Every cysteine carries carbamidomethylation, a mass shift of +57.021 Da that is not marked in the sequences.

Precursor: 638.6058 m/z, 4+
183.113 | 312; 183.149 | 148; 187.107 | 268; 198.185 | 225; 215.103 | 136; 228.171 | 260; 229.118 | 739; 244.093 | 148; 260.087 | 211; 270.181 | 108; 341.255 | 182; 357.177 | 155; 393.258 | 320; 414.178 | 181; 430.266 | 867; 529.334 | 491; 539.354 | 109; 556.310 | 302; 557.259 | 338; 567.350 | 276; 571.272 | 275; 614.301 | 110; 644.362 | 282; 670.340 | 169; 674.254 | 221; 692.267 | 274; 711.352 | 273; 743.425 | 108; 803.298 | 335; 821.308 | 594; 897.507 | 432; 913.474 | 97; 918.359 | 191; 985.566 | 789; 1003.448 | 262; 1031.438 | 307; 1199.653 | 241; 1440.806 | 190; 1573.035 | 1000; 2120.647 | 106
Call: VKLPTVSGDVDAGLDVGGKVDVPSVK [fairly high, 90%]
Mods: none | Theoretical neutral mass: 2550.3905 Da | Explained intensity: 41% | Backbone bonds with an ion: 11 of 25 | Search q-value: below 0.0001 | Protein's organism: Schistosoma mansoni | Neutral mass: 2550.394 Da | Stretches of unproven order: V1-K2, P4-T5, V6-D9, V10-D11, A12-L14, D15-V16, G17-K19, P23-K26
Peak identities: y4 at 430.266; y10 at 985.566; y5 at 529.334; b9 at 897.507; int(PTVSGD) at 557.259; y6 at 644.362; b2 at 228.171; y12 at 1199.653; int(SGD) at 260.087; y15 at 1440.806; b3 at 341.255; int(DAGL) at 357.177; int(DAG) at 244.093; b5 at 539.354; y7 at 743.425; b5^2 at 270.181

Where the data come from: Species of origin: Schistosoma mansoni. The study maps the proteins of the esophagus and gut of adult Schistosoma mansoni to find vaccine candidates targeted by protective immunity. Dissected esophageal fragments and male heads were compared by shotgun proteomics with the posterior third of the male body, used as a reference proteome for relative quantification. The sample: material: esophageal fragment; time: adult, 45 days after mouse infection. Cleaved with trypsin.